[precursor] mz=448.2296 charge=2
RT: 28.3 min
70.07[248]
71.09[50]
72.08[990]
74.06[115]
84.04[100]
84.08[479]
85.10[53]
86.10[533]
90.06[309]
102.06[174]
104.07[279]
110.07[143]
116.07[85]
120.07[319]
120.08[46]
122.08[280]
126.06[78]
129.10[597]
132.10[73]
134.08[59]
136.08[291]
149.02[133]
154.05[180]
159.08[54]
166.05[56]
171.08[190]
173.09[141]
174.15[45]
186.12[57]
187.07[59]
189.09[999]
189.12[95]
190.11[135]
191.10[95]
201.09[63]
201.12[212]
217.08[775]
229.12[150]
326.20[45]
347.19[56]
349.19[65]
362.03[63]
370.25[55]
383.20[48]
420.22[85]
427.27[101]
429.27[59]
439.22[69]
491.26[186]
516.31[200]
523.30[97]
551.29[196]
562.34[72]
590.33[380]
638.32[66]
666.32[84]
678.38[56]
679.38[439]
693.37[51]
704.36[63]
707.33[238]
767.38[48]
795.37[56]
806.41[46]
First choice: SEYGKAAVA
How sure: probable, 90%
Not ruled out: nothing close
Molecular formula: C39H62N10O14; Precursor mass error: -0.1 ppm; Share of listed intensity explained: 46%; Bonds covered: 4 of 8; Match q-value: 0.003; Organism: Homo sapiens; Neutral mass: 894.445 Da; Residues the ladder does not order: S1-E2, G4-A7
Fragment annotation:
70.07[248] <none>
71.09[50] <none>
72.08[990] <imm(V)>
74.06[115] <none>
84.04[100] <imm(E-H2O)>
84.08[479] <imm(K-NH3)>
85.10[53] <none>
86.10[533] <none>
90.06[309] <y1+>
102.06[174] <imm(E)>
104.07[279] <none>
110.07[143] <none>
116.07[85] <none>
120.07[319] <none>
120.08[46] <none>
122.08[280] <none>
126.06[78] <none>
129.10[597] <none>
132.10[73] <none>
134.08[59] <none>
136.08[291] <imm(Y)>
149.02[133] <none>
154.05[180] <none>
159.08[54] <none>
166.05[56] <none>
171.08[190] <none>
173.09[141] <none>
174.15[45] <none>
186.12[57] <none>
187.07[59] <none>
189.09[999] <a2+>
189.12[95] <y2+>
190.11[135] <none>
191.10[95] <none>
201.09[63] <none>
201.12[212] <none>
217.08[775] <b2+>
229.12[150] <none>
326.20[45] <none>
347.19[56] <none>
349.19[65] <int YGK>
362.03[63] <none>
370.25[55] <int KAAV>
383.20[48] <none>
420.22[85] <int YGKA>
427.27[101] <none>
429.27[59] <none>
439.22[69] <prec-H2O++>
491.26[186] <none>
516.31[200] <y6+>
523.30[97] <none>
551.29[196] <none>
562.34[72] <none>
590.33[380] <none>
638.32[66] <none>
666.32[84] <none>
678.38[56] <none>
679.38[439] <y7+>
693.37[51] <none>
704.36[63] <none>
707.33[238] <b7+>
767.38[48] <none>
795.37[56] <none>
806.41[46] <b8+>

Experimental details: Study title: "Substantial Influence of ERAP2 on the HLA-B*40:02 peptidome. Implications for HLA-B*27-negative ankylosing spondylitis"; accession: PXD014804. The specimen is from Homo sapiens. The analysis was done without digesting the sample with a protease. The spectra come from Q Exactive, and fragmentation was by HCD.